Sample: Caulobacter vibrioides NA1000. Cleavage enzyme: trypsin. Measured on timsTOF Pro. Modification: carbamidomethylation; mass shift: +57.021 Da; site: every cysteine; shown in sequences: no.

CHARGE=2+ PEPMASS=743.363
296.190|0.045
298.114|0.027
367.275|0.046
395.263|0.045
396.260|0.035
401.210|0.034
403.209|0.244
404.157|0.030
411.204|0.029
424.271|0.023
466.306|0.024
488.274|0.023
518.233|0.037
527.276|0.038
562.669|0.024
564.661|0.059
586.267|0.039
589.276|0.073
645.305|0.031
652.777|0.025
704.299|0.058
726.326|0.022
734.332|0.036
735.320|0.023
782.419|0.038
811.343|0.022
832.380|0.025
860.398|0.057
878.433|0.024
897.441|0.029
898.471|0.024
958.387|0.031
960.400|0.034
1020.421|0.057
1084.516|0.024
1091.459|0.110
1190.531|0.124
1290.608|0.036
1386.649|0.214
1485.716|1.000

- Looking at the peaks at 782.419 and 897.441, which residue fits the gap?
  The distance between the peaks is 115.022, which fits the residue mass of aspartate (D), 115.027.

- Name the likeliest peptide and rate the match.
  VPVVACGVDADPMR
Confidence in the match: 0.99

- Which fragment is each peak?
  {"y3": 403.209, "y4": 518.233, "y5": 589.276, "y6": 704.299, "y8": 860.398, "y9": 1020.421, "y10": 1091.459, "y11": 1190.531, "y12²⁺": 645.305, "y13": 1386.649, "b4": 395.263, "b5": 466.306, "b8": 782.419, "b9": 897.441, "precursor": 1485.716}

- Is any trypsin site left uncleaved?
  Zero.